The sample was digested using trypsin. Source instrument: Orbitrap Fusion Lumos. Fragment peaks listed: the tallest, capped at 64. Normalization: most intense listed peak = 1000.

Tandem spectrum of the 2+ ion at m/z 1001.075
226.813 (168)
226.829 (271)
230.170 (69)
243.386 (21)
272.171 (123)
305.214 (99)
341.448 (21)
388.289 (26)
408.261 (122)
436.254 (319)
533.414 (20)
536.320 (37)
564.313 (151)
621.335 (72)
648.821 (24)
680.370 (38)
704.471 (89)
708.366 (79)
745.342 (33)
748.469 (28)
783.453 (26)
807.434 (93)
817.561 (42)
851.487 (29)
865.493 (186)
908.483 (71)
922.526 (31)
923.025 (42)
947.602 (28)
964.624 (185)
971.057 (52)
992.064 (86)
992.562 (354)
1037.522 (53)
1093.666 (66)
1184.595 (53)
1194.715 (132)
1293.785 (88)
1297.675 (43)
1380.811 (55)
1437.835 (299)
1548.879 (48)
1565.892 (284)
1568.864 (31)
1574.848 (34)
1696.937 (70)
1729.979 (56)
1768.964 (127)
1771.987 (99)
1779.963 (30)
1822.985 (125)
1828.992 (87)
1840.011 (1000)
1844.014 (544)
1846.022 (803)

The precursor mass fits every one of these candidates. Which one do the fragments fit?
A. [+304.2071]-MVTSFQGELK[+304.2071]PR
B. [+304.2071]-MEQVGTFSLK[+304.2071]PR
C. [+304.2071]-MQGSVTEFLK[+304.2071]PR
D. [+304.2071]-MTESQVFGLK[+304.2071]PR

Choice C, [+304.2071]-MQGSVTEFLK[+304.2071]PR. Matched b and y ions stand at 10 for A, 10 for B, 22 for C and 10 for D.

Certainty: 99%
Peak annotations: [(992.56, "precursor-NH3++"), (436.25, "b1+"), (1437.84, "y10+"), (1565.89, "y11+"), (865.49, "b10++"), (964.62, "y5+"), (564.31, "b2+"), (1194.72, "y7+"), (272.17, "y2+"), (408.26, "a1+"), (305.21, "tag ion"), (807.43, "b5+"), (704.47, "y3+"), (1293.79, "y8+"), (992.06, "precursor-H2O++"), (708.37, "b4+"), (621.34, "b3+"), (908.48, "b6+"), (1093.67, "y6+"), (1729.98, "b10+"), (1380.81, "y9+"), (1037.52, "b7+"), (1184.60, "b8+"), (1548.88, "y11-NH3+"), (1297.68, "b9+"), (817.56, "y4+"), (680.37, "a4+"), (536.32, "a2+"), (947.60, "y5-NH3+"), (783.45, "y11++")]